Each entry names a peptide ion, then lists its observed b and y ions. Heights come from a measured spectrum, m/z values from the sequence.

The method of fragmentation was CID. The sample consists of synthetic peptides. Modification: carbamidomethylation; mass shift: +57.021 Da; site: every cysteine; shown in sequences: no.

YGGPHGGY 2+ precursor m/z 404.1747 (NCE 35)
182.081 22 y1
221.092 37 b2
239.103 3 y2
278.114 8 b3
294.132 15 y6^2+
296.124 10 y3
313.638 3 b7^2+
322.643 5 y7^2+
433.183 9 y4
512.225 30 b5
530.236 10 y5
569.247 6 b6
587.257 86 y6
626.268 17 b7
644.279 100 y7

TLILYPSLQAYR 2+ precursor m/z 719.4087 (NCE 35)
215.139 4 b2
328.223 11 b3
338.182 3 y2
409.219 3 y3
417.727 2 y7^2+
441.307 13 b4
499.259 5 y8^2+
537.278 5 y4
604.370 38 b5
612.343 21 y10^2+
650.362 7 y5
668.885 5 y11^2+
701.423 33 b6
737.394 4 y6
788.455 6 b7
834.447 100 y7
901.539 24 b8
997.510 37 y8
1029.598 5 b9
1100.635 1 b10
1110.594 17 y9
1223.678 3 y10
1263.698 2 b11

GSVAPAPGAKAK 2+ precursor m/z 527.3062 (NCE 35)
244.129 13 b3
315.166 17 b4
370.227 13 y8^2+
405.745 24 y9^2+
455.279 7 y10^2+
474.303 1 y5
483.256 5 b6
498.795 1 y11^2+
571.356 14 y6
642.393 4 y7
708.367 1 b9
739.446 100 y8
810.483 9 y9
907.500 2 b11

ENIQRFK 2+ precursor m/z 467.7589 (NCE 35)
147.113 9 y1
244.093 28 b2
289.674 4 y4^2+
294.181 25 y2
321.172 4 b5^2+
346.216 24 y5^2+
357.177 6 b3
394.706 12 b6^2+
403.238 53 y6^2+
450.282 100 y3
485.235 2 b4
578.341 70 y4
641.337 14 b5
691.425 40 y5
788.405 29 b6
805.468 4 y6

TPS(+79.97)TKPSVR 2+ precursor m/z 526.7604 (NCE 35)
175.119 2 y1
199.108 7 b2
344.211 4 y6^2+
361.219 3 y3
366.106 2 b3
390.170 2 b7^2+
427.710 100 y7^2+
439.705 3 b8^2+
458.272 64 y4
467.154 3 b4
476.237 13 y8^2+
586.367 7 y5
595.249 18 b5
687.415 22 y6
854.413 5 y7
878.402 3 b8

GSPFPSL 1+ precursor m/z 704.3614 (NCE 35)
219.134 1 y2
316.187 79 y3
389.182 9 b4
463.255 3 y4
486.235 7 b5
560.308 100 y5
573.267 18 b6
647.340 1 y6

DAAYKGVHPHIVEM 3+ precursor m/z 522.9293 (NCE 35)
150.058 2 y1
279.101 3 y2
421.172 2 b4
421.711 2 b8^2+
538.767 3 b10^2+
595.309 12 b11^2+
644.844 30 b12^2+
690.858 6 y12^2+
709.365 100 b13^2+
842.416 1 b8

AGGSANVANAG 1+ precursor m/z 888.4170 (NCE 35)
458.199 8 b6
545.268 8 y6
557.268 41 b7
628.305 48 b8
703.337 4 y8
742.348 42 b9
760.358 11 y9
813.385 100 b10

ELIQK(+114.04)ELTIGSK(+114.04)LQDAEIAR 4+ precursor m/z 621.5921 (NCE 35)
243.134 5 b2
246.156 4 y2
337.677 1 y6^2+
356.218 4 b3
359.240 11 y3
401.706 5 y7^2+
428.232 2 b6^2+
458.248 7 y8^2+
472.260 8 y12^3+
484.277 8 b4
488.283 22 y4
505.942 10 y13^3+
535.298 11 b8^2+
543.637 7 y14^3+
559.320 9 y5
561.321 3 b13^3+
579.317 7 y9^2+
586.651 6 y15^3+
591.840 27 b9^2+
604.007 13 b14^3+
642.349 9 b15^3+
651.344 100 y11^2+
663.867 3 b11^2+
666.029 13 b16^3+
667.364 9 y16^3+
674.347 18 y6
707.886 28 y12^2+
709.043 8 b17^3+
710.050 9 y17^3+
726.414 4 b5
746.737 3 b18^3+
747.745 21 y18^3+
758.410 31 y13^2+
770.416 2 b19^3+
784.936 5 b12^2+
785.439 9 y19^3+
802.405 8 y7
814.952 5 y14^2+
841.478 4 b13^2+
855.457 2 b6
879.473 1 y15^2+
905.507 3 b14^2+
915.489 4 y8
968.541 3 b7
998.539 2 b16^2+
1063.060 2 b17^2+
1064.572 2 y17^2+
1069.589 3 b8

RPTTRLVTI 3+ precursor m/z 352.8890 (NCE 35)
132.102 6 y1
233.150 10 y2
306.682 1 b5^2+
332.218 8 y3
363.224 1 b6^2+
412.759 41 b7^2+
463.283 100 b8^2+